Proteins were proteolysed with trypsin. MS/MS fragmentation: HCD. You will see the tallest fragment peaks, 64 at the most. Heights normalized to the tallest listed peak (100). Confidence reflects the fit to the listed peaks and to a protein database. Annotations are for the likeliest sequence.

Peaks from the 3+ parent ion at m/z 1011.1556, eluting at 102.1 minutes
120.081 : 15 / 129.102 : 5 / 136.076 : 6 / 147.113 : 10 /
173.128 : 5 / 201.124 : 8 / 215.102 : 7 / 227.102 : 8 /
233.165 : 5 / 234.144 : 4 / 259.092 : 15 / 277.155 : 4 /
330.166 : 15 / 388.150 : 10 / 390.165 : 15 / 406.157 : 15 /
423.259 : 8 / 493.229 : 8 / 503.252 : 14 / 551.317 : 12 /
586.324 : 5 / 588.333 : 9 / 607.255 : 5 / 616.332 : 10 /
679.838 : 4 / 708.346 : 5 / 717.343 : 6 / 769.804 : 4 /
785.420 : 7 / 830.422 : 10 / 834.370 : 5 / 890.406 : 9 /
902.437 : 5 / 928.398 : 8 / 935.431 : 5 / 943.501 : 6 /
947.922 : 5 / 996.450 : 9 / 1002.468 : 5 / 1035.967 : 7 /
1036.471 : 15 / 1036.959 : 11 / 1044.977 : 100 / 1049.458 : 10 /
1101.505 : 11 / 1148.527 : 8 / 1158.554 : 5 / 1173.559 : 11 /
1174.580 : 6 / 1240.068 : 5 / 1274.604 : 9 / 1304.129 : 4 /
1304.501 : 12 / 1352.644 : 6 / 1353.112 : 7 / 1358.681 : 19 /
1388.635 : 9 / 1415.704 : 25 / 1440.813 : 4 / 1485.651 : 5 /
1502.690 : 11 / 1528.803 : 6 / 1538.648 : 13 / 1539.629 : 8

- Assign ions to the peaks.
  129.102 y(1)-H2O, 136.076 immonium Y, 147.113 y(1), 215.102 b(2), 234.144 y(2), 390.165 internal PEY, 503.252 internal LPEY, 551.317 internal PPDLK, 616.332 internal PEYLL, 717.343 b(6), 830.422 b(7), 890.406 y(15)++, 943.501 b(8), 947.922 y(16)++, 996.450 y(17)++, 1035.967 y(18)-H2O++, 1036.471 y(18)-NH3++, 1044.977 y(18)++, 1101.505 y(19)++, 1304.129 y(22)++, 1304.501 y(11), 1352.644 y(23)++, 1538.648 y(13)

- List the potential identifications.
  VDLPEYLLPPDLKPHPEEENENNDSK [99%]

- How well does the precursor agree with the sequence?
  Calculated m/z 1011.1559 implies an error of -0.3 ppm.

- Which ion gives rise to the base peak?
  The m/z 1044.977 peak is y(18)++, meaning the last 18 residues (PPDLKPHPEEENENNDSK), charge 2+.